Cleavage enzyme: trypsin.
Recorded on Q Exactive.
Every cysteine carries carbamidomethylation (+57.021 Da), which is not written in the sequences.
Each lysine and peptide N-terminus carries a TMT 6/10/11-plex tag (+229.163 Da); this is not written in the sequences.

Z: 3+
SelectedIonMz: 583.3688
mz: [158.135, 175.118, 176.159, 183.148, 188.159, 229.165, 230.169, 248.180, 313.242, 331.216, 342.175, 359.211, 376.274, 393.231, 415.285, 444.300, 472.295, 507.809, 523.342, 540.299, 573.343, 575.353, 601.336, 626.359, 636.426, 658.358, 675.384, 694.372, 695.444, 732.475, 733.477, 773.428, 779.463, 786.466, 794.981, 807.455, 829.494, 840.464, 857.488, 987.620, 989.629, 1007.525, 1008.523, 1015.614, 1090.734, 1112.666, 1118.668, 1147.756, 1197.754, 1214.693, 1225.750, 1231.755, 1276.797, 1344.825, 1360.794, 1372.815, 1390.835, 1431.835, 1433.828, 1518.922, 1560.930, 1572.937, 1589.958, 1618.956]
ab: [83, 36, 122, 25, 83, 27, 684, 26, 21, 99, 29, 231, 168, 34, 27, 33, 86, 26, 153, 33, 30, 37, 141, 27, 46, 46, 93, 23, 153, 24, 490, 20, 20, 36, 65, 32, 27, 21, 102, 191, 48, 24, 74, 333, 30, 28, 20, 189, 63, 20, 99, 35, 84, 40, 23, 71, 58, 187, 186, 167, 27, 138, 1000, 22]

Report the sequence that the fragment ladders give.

The precursor ion at m/z 583.3688 carries charge 3+, so its neutral mass is 1747.085 Da.

With water plus a proton (19.018) as the starting point, the y ladder from the C-terminus reads:
y1 376.274: +357.256 = K(+229.16)
y2 523.342: +147.068 = F
y3 636.426: +113.084 = L/I
y4 733.477: +97.051 = P
y5 1090.734: +357.257 = K(+229.16)
y6 1147.756: +57.022 = G
y7 1276.797: +129.041 = E
Gap between the last y ion and the whole peptide (MH+): 471.29 = possibly E + L/I, after taking off the terminal +229.16 (order not shown)

b ions: N-terminus first, starting mass one proton (1.007):
b1 359.211: +358.204 = E with the terminal +229.16
b2 472.295: +113.084 = L/I
b3 601.336: +129.041 = E
b4 658.358: +57.022 = G
b5 1015.614: +357.256 = K(+229.16)
b6 1112.666: +97.052 = P
b7 1225.750: +113.084 = L/I
b8 1372.815: +147.065 = F
MH+ less water exceeds the last b ion by 357.27, corresponding to K(+229.16)

The matched sequence, ELEGKPLFK, has a theoretical mass of 1747.085 Da. The steps do not tell L from I, so the letters chosen there are not shown by the ladders.

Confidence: 99%
Fragment matches: 376.274 (y1+ +K); 523.342 (y2+ +F); 636.426 (y3+ +L); 733.477 (y4+ +P); 1090.734 (y5+ +K); 1147.756 (y6+ +G); 1276.797 (y7+ +E); 695.444 (y8++ +L); 359.211 (b1+ +E); 472.295 (b2+ +L); 601.336 (b3+ +E); 658.358 (b4+ +G); 1015.614 (b5+ +K); 1112.666 (b6+ +P); 1225.750 (b7+ +L); 1372.815 (b8+ +F); 331.216 (a1+); 444.300 (a2+); 573.343 (a3+); 987.620 (a5+); 1197.754 (a7+); 1344.825 (a8+); 230.169 (intact tag)